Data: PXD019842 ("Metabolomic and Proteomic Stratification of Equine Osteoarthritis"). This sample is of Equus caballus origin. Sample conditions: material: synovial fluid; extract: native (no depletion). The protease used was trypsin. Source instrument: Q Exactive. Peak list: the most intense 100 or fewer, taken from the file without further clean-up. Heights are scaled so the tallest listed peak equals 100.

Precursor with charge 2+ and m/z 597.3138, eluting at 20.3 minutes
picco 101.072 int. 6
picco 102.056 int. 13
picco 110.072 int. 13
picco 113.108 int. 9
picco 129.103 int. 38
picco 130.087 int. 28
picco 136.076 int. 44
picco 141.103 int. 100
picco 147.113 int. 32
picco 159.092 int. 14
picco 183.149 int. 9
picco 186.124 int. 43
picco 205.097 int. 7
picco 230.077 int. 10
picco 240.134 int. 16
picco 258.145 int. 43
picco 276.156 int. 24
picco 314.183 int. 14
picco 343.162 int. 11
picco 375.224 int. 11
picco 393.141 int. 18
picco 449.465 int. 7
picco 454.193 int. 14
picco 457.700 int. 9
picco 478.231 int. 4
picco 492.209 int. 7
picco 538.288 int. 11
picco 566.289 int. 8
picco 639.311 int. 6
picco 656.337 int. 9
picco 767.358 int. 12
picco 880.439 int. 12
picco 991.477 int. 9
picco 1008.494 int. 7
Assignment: (cam)-KQINDYVEK [more likely than not, 75%]; K(cam)QINDYVEK [less likely, 15%]
Neutral mass: 1192.613 Da
Fragment ions (first sequence): [(147.11, "y1"), (276.16, "y2"), (375.22, "y3"), (538.29, "y4"), (767.36, "y6"), (880.44, "y7"), (1008.49, "y8"), (186.12, "b1"), (314.18, "b2"), (656.34, "b5"), (129.10, "y1-H2O"), (130.09, "y1-NH3"), (258.15, "y2-H2O"), (991.48, "y8-NH3"), (639.31, "b5-NH3"), (230.08, "internal ND"), (343.16, "internal IND"), (393.14, "internal NDY"), (492.21, "internal NDYV"), (101.07, "immonium Q"), (102.06, "immonium E"), (136.08, "immonium Y")]